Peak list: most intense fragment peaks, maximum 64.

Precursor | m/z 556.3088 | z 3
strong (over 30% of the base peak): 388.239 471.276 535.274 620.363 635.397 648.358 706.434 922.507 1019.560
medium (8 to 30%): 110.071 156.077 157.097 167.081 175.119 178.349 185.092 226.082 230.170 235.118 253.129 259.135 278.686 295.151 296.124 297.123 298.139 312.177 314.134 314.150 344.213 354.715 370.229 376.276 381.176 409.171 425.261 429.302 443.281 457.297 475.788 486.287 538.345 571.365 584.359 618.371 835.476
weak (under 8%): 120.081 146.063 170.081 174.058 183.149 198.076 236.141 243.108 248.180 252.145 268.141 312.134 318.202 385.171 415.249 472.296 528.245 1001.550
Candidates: {"(+229.16)-GTM(+15.99)IPSEAPLLHR": 0.99}
Theoretical neutral mass: 1665.9075 Da
Precursor error: -1.8 ppm
Share of listed intensity explained: 64%
Backbone bonds with an ion: 11 of 12
From protein: Large ribosomal subunit protein uL24m (MRPL24, Q96A35)
Position in protein: 106-118
Precursor neutral mass: 1665.905 Da
Interpreted peaks: 535.274 = b_3, 635.397 = y_5, 1019.560 = y_9, 648.358 = b_4, 388.239 = b_2, 471.276 = b_3-CH4SO, 922.507 = y_8, 706.434 = y_6, 620.363 = a_4, 110.071 = imm H, 175.119 = y_1, 298.139 = int EAP, 230.170 = whole tag, 835.476 = y_7, 584.359 = b_4-CH4SO, 425.261 = y_3, 538.345 = y_4, 370.229 = b_2-H2O, 295.151 = y_2-NH3, 296.124 = int PSE-H2O, 185.092 = int PS, 157.097 = int PS-CO, 312.177 = y_2, 167.081 = int PS-H2O, 618.371 = y_5-NH3, 314.134 = int PSE, 318.202 = y_5++, 385.171 = int PSEA, 1001.550 = y_9-H2O

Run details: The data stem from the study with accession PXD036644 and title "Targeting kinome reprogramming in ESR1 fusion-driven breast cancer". Species in the dataset: Homo sapiens and Mus musculus. Cryo-pulverized tumors lysed in 8M urea, LysC/trypsin digested, TMT11 labelled, high-pH RP fractionated (96 to 25 fractions); Fe-NTA phosphopeptide enrichment; Easy-nLC 1200 with Orbitrap Fusion Lumos, HCD. Sample conditions: material: patient-derived xenograft tumor; clinical group: ER-positive breast cancer; fraction: 04. The digest was prepared with trypsin. The technique used to fragment the peptides was HCD.